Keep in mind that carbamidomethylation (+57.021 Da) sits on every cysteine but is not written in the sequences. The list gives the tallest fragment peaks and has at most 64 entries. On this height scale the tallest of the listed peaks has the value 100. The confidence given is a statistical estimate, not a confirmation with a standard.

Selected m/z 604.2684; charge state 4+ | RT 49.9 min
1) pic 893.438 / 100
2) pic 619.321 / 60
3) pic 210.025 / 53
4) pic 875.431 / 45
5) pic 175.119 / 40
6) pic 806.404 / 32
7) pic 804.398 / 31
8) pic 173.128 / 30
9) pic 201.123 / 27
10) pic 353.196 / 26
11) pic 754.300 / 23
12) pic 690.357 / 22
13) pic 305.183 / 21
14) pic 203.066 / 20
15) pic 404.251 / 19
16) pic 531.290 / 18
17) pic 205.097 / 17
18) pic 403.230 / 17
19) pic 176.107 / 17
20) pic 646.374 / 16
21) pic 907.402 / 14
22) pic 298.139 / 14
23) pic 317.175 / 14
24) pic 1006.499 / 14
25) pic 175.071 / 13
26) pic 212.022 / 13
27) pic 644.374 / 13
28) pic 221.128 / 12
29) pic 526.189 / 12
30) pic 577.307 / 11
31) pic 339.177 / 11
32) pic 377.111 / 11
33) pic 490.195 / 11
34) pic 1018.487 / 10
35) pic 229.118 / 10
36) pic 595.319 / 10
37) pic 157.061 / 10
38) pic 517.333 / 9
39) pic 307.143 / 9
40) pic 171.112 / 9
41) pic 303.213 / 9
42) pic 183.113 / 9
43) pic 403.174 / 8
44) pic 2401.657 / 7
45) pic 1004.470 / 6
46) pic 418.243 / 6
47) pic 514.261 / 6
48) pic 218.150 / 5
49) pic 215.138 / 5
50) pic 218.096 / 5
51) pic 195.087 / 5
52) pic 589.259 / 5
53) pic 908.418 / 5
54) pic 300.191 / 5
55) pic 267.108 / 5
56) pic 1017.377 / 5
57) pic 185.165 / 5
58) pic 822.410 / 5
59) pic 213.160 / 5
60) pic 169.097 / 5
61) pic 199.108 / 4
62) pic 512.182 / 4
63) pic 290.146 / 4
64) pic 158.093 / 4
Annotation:
175.119,y1
754.300,b7
203.066,b2
531.290,y4
403.230,y3
175.071,a2
644.374,y5
526.189,b5
1018.487,y9
514.261,y4-NH3
290.146,y2
158.093,y1-NH3
Possible sequences:
1) SDEHGIDPTGSYHGDSDLQLDR, probable
Precursor mass error: +1.1 ppm
Share of listed intensity explained: 18%
Neutral mass: 2413.044 Da

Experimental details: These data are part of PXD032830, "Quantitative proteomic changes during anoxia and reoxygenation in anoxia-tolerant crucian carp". The sample: organism: Carassius carassius. Digestion: trypsin. Acquisition instrument: Q Exactive.